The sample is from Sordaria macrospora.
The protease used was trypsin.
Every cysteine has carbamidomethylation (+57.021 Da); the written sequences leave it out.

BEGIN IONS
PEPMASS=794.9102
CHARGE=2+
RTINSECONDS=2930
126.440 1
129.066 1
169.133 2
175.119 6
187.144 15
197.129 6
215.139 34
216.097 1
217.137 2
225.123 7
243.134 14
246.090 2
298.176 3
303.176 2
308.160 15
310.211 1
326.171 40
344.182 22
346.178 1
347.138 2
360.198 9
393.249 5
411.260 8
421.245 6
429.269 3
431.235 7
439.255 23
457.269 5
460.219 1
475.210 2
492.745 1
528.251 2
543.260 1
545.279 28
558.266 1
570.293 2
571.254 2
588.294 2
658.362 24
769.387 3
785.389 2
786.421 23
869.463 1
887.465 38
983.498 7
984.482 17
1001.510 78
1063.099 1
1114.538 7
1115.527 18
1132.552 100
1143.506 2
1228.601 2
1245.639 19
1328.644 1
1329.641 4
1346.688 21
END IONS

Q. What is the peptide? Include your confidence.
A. EITIMNTQINAGQR
Posterior probability: 99%
Next best: -

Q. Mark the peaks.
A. 175.12 y1, 303.18 y2, 360.20 y3, 431.24 y4, 545.28 y5, 658.36 y6, 786.42 y7, 887.47 y8, 1001.51 y9, 1132.55 y10, 1245.64 y11, 1346.69 y12, 243.13 b2, 344.18 b3, 457.27 b4, 528.25 y5-NH3, 769.39 y7-NH3, 869.46 y8-H2O, 983.50 y9-H2O, 984.48 y9-NH3, 492.75 y9-NH3²⁺, 1114.54 y10-H2O, 1115.53 y10-NH3, 558.27 y10-NH3²⁺, 1228.60 y11-NH3, 225.12 b2-H2O, 326.17 b3-H2O, 439.26 b4-H2O, 570.29 b5-H2O, 785.39 b7-H2O, 215.14 a2, 429.27 a4, 129.07 int AG, 216.10 int NT, 246.09 int MN, 346.18 int TIM, 347.14 int MNT, 460.22 int TIMN

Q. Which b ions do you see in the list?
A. b2, b3 and b4.